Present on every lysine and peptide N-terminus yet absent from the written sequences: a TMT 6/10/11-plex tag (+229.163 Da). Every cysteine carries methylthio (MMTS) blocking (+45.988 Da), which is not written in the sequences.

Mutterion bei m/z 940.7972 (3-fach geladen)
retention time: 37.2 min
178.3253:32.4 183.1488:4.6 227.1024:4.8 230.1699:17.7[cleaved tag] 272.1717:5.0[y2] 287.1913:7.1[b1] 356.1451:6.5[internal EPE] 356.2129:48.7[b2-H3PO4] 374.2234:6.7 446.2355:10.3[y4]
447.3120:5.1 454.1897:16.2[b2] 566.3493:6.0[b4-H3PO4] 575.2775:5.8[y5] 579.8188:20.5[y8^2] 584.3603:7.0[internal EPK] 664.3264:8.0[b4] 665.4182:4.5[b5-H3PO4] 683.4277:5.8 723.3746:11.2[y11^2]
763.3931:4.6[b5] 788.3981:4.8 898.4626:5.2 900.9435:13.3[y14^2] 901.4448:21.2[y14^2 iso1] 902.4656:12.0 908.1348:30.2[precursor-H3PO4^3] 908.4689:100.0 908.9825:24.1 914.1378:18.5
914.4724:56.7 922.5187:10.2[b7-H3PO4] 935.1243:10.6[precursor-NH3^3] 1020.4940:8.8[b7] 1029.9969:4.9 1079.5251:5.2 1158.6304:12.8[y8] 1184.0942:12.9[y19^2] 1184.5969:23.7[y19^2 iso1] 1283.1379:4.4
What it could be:
- GS(+79.97)PIVQEPEEASEPKEESSPR, probability 99%
Elemental formula: C111[13C]8H193N28[15N]2O46P
Precursor error: +2.3 ppm
Share of listed intensity explained: 52%
Bond coverage: 10 of 20
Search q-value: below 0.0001
Source protein: Ankyrin-2 (Ank2, Q8C8R3)
Measured neutral mass: 2819.370 Da
Order not fixed by the main ion series: P3-I4, Q6-E7, P8-E10, A11-E13, P14-E16, P20-R21

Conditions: Organism: Mus musculus. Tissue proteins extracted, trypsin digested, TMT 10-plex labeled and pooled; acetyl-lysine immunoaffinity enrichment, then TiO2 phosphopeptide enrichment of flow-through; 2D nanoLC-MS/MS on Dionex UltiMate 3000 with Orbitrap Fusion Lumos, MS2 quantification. Recorded for this sample: strain: C57BL/6J; material: quadriceps muscle; extract: TiO2 phosphopeptide enrichment (acetyl-lysine flow-through); sex: male; mixed groups: young, aged, aged + Corylin, pooled reference. Cleavage enzyme: trypsin. What were the spectra measured on? Orbitrap Fusion Lumos.